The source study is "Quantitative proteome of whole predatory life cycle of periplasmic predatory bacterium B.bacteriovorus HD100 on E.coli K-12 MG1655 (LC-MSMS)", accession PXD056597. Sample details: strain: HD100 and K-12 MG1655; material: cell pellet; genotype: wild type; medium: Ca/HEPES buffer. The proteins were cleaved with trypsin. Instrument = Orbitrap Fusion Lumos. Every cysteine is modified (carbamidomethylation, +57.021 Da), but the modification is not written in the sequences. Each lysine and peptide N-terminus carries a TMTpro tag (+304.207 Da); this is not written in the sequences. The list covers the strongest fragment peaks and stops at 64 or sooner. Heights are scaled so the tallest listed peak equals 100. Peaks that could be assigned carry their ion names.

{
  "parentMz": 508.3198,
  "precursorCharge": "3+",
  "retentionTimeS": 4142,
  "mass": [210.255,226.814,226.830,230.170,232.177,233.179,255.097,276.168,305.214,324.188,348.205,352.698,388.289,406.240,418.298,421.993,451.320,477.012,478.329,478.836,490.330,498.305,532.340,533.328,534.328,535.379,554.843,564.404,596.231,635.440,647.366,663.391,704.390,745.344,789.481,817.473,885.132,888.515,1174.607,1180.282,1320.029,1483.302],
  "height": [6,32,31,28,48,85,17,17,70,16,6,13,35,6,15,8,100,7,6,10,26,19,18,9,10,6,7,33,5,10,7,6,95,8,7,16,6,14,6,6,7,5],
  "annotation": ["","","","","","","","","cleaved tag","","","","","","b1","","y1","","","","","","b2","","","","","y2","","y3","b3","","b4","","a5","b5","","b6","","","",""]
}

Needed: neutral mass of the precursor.
Subtract 1.00728 from the m/z and multiply the result by 3: 1521.938 Da.

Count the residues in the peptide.
Residues: 9.

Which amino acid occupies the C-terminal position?
Residue: lysine (K).

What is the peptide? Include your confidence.
INDGLAAIK 0.99